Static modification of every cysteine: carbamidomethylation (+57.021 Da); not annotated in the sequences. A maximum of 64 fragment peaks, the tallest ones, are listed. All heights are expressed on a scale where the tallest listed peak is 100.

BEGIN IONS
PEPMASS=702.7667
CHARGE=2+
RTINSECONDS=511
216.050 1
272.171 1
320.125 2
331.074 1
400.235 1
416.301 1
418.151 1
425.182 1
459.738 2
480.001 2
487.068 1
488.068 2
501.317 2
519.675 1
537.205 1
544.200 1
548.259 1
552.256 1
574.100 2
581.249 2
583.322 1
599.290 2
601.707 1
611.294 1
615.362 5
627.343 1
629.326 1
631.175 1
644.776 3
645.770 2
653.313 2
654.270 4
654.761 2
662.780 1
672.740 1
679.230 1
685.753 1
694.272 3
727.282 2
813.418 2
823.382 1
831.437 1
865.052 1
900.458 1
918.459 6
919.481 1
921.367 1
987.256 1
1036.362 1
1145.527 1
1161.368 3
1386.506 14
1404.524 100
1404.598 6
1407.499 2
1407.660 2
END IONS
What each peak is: y4 (501.317), y5 +N (615.362), y7 +SE (831.437), y8 +S (918.459), y8^2+ (459.738), y9^2+ +Y[Phospho] (581.249), b2 +Y[Phospho]Y[Phospho] (487.068), b3 +S (574.100), b8 (1161.368), y7-H2O (813.418), y8-H2O (900.458), b7-H2O (987.256), precursor (1404.524)
First choice: Y[Phospho]Y[Phospho]SSENTRPK (high)
Modifications: phosphorylation on Y1 and phosphorylation on Y2; Calculated monoisotopic mass: 1403.5160 Da; Share of listed intensity explained: 61%; Backbone bonds with an ion: 6 of 9; Organism: Homo sapiens; Measured neutral mass: 1403.519 Da; Residues whose order the peaks leave open: S4-E5, T7-R8, P9-K10

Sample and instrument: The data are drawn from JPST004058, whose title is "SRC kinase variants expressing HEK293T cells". Species sampled: Homo sapiens. Conditions of this sample: strain: HEK293T; material: cell lysate; extract: TiO2 phosphopeptide enrichment. Digestion: trypsin.